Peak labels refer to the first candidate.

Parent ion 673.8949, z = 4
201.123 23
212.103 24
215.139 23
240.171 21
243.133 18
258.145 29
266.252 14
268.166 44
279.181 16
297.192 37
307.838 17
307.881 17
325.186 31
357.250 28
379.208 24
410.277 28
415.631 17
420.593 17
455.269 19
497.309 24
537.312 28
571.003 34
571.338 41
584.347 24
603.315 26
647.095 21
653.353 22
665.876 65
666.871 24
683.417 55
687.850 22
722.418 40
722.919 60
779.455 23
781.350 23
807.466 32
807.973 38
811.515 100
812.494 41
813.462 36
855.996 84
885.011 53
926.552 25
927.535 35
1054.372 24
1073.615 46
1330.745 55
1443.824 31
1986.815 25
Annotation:
- y3, 357.250
- y7, 811.515
- y8, 926.552
- y9, 1073.615
- y9(2+), 537.312
- y12, 1330.745
- y12(2+), 665.876
- y13, 1443.824
- y13(2+), 722.418
- y15(2+), 807.466
- y16(2+), 855.996
- y16(3+), 571.003
- b5, 497.309
- b6, 584.347
- b7, 683.417
- y8-17(2+), 455.269
- int(LS), 201.123
- int(GPG), 212.103
- int(EL-28), 215.139
- int(EL), 243.133
- int(LGS), 258.145
- int(LGP), 268.166
- int(LGPG), 325.186
- y16(3+) M+1, 571.338
- y13(2+) M+1, 722.919
- y15(2+) M+1, 807.973
Plausible peptides: {"TGKPLSVELGPGILGSIFDGIQRPLK": 0.90}
PTMs: none
Calculated monoisotopic mass: 2691.5323 Da
Precursor error: +6.7 ppm
Share of listed intensity explained: 64%
Bond coverage: 11 of 25
Protein: H(+)-transporting two-sector ATPase (LOC103507511, A0A1S3CY29)
Residues: 81-106
Protein's organism: Diaphorina citri
Observed mass: 2691.550 Da

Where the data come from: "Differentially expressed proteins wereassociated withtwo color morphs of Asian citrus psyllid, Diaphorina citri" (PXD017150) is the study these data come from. The sample derives from Diaphorina citri. Proteolytic enzyme: trypsin. Data acquired on Q Exactive.